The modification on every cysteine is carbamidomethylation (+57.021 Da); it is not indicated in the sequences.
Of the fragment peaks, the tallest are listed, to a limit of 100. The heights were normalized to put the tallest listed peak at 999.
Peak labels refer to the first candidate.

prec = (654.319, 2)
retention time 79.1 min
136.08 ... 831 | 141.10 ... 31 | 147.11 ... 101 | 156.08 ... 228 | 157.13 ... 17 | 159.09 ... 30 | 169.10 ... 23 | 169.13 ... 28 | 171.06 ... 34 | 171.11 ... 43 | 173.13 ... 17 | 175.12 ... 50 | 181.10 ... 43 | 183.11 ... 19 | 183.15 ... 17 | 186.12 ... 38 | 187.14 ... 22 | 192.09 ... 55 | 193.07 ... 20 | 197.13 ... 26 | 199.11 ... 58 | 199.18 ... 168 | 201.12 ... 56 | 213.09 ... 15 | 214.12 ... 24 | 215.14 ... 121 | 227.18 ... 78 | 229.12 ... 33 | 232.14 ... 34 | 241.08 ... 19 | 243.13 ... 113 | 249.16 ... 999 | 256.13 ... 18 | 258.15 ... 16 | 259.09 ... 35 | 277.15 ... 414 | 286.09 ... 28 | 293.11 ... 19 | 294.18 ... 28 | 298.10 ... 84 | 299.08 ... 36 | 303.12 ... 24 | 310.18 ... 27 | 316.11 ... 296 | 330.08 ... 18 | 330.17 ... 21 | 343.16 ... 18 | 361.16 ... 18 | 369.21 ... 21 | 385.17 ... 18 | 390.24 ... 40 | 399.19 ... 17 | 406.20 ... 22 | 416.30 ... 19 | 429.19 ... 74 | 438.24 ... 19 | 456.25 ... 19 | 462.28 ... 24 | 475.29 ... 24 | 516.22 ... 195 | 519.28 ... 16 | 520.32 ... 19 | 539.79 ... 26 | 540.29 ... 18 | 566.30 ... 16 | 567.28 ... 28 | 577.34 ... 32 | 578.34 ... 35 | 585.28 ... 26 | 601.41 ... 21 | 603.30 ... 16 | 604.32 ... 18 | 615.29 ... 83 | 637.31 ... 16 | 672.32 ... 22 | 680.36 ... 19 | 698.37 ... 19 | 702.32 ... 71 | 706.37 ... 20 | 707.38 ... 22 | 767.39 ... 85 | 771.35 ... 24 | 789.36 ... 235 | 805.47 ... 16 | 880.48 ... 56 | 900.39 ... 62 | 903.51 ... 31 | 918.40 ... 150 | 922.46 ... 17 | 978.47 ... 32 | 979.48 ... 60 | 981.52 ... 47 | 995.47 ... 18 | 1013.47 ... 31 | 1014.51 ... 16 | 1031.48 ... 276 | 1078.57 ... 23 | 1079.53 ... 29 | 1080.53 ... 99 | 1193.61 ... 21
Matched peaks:
- 156.08: y1
- 316.11: y2
- 429.19: y3
- 516.22: y4
- 615.29: y5
- 702.32: y6
- 789.36: y7
- 918.40: y8
- 1031.48: y9
- 277.15: b2
- 390.24: b3
- 519.28: b4
- 298.10: y2-H2O
- 771.35: y7-H2O
- 900.39: y8-H2O
- 1013.47: y9-H2O
- 249.16: a2
- 173.13: internal SL-CO
- 183.11: internal SL-H2O
- 199.18: internal IL-CO
- 201.12: internal SL
- 215.14: internal LE-CO
- 227.18: internal IL
- 243.13: internal LE
- 136.08: imm Y
Best match: YILESSVSLCH
Assignment confidence: very strong, 99%
Also possible: none close
Modified residues: only the fixed ones
Formula: C57H90N14O19S
Share of listed intensity explained: 68%
Order not fixed by the main ion series: Y1-I2

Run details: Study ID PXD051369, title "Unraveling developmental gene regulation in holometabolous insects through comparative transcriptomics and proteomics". The specimen is from Bombyx mori. Experimental condition: material: whole animal; time: egg, freshly laid (white); stage: egg. The sample was digested using trypsin. Mass spectrometer: Orbitrap Exploris 480. Fragmentation method: HCD.